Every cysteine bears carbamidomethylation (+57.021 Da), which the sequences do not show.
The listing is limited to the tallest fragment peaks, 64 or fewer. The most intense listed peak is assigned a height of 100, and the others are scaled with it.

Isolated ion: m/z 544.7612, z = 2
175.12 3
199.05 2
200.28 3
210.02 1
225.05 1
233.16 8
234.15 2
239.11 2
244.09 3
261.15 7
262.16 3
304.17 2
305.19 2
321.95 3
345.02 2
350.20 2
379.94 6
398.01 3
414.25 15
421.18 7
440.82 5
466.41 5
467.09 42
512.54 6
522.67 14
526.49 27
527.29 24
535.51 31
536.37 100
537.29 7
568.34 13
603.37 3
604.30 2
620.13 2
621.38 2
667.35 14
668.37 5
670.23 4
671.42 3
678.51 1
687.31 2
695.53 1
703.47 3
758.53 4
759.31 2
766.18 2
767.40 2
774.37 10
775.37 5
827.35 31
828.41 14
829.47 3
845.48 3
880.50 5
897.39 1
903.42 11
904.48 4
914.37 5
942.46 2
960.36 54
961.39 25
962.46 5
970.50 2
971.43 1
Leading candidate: KGESW(+31.99)FFR [90%]
Intensity explained: 28% | Bond coverage: 5 of 7 | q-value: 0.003 | Protein match: Protein transport protein Sec16A (SEC16A, O15027) | Measured neutral mass: 1087.508 Da
Annotated peaks: 175.12 is y1, 687.31 is y4, 774.37 is y5, 903.42 is y6, 960.36 is y7, 914.37 is b7, 305.19 is y2-NH3, 670.23 is y4-NH3, 942.46 is y7-H2O, 603.37 is b5-NH3, 535.51 is precursor-H2O++, 775.37 is y5 isotope, 904.48 is y6 isotope, 961.39 is y7 isotope

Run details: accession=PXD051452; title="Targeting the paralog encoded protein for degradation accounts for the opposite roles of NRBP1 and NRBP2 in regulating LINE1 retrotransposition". The sample was obtained from Homo sapiens. The protein sample was treated with trypsin for digestion. Expect fragment mass errors of up to 0.5 m/z.